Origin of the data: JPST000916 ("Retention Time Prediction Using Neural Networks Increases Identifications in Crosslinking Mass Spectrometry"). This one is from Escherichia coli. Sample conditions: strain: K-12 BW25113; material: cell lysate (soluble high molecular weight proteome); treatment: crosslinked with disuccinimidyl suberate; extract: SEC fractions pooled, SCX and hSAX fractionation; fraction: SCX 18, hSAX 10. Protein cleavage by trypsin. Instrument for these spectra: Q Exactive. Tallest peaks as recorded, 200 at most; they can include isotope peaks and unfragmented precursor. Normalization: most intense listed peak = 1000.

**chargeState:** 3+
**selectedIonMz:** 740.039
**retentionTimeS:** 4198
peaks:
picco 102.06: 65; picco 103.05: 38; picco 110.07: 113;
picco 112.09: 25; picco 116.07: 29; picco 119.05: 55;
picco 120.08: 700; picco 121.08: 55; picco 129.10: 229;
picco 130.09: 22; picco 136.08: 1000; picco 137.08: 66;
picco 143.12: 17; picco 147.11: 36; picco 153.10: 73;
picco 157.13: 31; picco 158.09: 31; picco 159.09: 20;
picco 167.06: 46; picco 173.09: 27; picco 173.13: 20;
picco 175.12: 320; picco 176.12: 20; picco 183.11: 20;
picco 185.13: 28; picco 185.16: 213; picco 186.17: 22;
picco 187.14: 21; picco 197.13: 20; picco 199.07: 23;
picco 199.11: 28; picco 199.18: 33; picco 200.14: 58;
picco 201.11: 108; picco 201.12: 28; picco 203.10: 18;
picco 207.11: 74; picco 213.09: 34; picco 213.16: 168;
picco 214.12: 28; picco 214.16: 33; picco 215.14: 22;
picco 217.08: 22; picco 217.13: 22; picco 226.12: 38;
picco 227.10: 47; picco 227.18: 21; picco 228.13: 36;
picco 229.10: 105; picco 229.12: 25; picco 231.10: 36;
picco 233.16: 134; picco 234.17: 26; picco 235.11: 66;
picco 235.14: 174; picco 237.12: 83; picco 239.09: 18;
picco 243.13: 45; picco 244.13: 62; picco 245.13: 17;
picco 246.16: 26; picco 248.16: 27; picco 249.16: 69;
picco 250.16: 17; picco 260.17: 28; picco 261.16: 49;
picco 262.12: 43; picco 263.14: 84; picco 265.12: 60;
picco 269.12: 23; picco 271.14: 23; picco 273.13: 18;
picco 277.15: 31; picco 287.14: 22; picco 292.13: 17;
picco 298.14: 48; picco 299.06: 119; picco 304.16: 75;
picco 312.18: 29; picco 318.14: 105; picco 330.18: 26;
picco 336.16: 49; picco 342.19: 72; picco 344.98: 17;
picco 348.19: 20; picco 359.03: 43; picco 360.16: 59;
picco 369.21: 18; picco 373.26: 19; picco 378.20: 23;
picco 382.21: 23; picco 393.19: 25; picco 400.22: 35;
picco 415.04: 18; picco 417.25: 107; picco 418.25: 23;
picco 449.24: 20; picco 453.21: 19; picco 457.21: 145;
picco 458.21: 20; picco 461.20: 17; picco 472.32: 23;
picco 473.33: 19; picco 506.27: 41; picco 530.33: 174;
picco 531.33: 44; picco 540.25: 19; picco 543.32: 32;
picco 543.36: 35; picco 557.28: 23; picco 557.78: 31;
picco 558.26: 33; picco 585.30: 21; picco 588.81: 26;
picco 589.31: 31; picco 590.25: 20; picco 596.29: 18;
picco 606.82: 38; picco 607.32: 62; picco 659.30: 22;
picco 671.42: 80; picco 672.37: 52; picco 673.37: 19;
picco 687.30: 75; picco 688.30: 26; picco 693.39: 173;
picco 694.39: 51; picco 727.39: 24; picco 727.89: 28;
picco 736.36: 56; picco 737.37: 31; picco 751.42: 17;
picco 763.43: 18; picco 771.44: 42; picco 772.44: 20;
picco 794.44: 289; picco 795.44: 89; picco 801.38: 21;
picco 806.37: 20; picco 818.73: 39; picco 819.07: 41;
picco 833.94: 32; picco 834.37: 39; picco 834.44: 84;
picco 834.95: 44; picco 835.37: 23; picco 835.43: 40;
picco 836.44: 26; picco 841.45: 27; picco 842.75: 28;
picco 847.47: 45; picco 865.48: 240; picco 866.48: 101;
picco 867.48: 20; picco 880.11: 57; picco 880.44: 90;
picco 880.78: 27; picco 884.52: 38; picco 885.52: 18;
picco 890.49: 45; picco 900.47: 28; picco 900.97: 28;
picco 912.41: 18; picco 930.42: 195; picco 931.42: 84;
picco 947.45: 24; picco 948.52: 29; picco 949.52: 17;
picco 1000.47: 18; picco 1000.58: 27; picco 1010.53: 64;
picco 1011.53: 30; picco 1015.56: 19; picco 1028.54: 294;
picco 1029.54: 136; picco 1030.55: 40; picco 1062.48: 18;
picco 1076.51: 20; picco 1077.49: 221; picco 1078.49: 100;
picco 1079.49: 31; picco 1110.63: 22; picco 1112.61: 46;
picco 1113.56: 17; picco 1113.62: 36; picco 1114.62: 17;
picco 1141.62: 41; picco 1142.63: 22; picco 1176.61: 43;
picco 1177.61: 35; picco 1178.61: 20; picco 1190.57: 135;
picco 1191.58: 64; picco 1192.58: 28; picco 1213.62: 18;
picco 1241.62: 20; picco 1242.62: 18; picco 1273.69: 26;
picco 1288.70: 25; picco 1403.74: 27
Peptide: KDPPFDTEFIYATYILER, 0.99
PTMs: none | Molecular formula: C105H152N22O31 | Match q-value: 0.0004 | Protein match: Glutathione synthetase (gshB, P58578) | Residues: 87-104 | Order not fixed by the main ion series: K1-D2, P3-F5, D6-T7
Fragment assignments: 102.06 -> immonium E, 112.09 -> immonium R-NH3, 120.08 -> immonium F, 121.08 -> immonium F isotope, 136.08 -> immonium Y, 137.08 -> immonium Y isotope, 158.09 -> y1-NH3, 173.09 -> internal AT, 175.12 -> y1, 176.12 -> y1 isotope, 199.07 -> internal DT-H2O, 199.18 -> internal IL-CO, 203.10 -> internal TE-CO, 207.11 -> internal YA-CO, 213.09 -> internal DP, 215.14 -> internal LE-CO, 217.08 -> internal DT, 217.13 -> internal PF-CO, 226.12 -> b2-H2O, 227.10 -> b2-NH3, 227.18 -> internal IL, 231.10 -> internal TE, 233.16 -> internal FI-CO, 234.17 -> internal FI-CO isotope, 235.11 -> internal YA, 237.12 -> internal TY-CO, 243.13 -> internal LE, 244.13 -> b2, 245.13 -> internal PF, 249.16 -> internal IY-CO, 250.16 -> internal IY-CO isotope, 261.16 -> internal FI, 265.12 -> internal TY, 277.15 -> internal IY, 287.14 -> y2-NH3, 304.16 -> y2, 318.14 -> internal YAT-H2O, 336.16 -> internal YAT, 348.19 -> internal IYA, 360.16 -> internal PFD, 378.20 -> internal TYI, 400.22 -> y3-NH3, 417.25 -> y3, 418.25 -> y3 isotope, 449.24 -> internal IYAT, 457.21 -> internal DPPF, 458.21 -> internal DPPF isotope, 461.20 -> internal PFDT, 530.33 -> y4, 531.33 -> y4 isotope, 558.26 -> internal PPFDT, 585.30 -> b5, 590.25 -> internal PFDTE, 687.30 -> internal PPFDTE, 688.30 -> internal PPFDTE isotope, 693.39 -> y5, 694.39 -> y5 isotope, 794.44 -> y6, 795.44 -> y6 isotope, 801.38 -> b7, 847.47 -> y7-H2O, 865.48 -> y7, 866.48 -> y7 isotope, 867.48 -> y7 2nd isotope, 912.41 -> b8-H2O, 930.42 -> b8, 931.42 -> b8 isotope, 1010.53 -> y8-H2O, 1011.53 -> y8-H2O isotope, 1028.54 -> y8, 1029.54 -> y8 isotope, 1030.55 -> y8 2nd isotope, 1077.49 -> b9, 1078.49 -> b9 isotope, 1079.49 -> b9 2nd isotope, 1141.62 -> y9, 1142.63 -> y9 isotope, 1190.57 -> b10, 1191.58 -> b10 isotope, 1192.58 -> b10 2nd isotope, 1288.70 -> y10
Another precursor seems to contribute: IVVDKEHYEVIAGVNIPMLVETLM[Oxidation]AR [z=4] - 213.16 -> b2, 246.16 -> y2, 393.19 -> y3, 506.27 -> y4, 607.32 -> y5, 736.36 -> y6, 835.43 -> y7, 948.52 -> y8, 1113.56 -> b9, 1176.61 -> y10, 1403.74 -> y12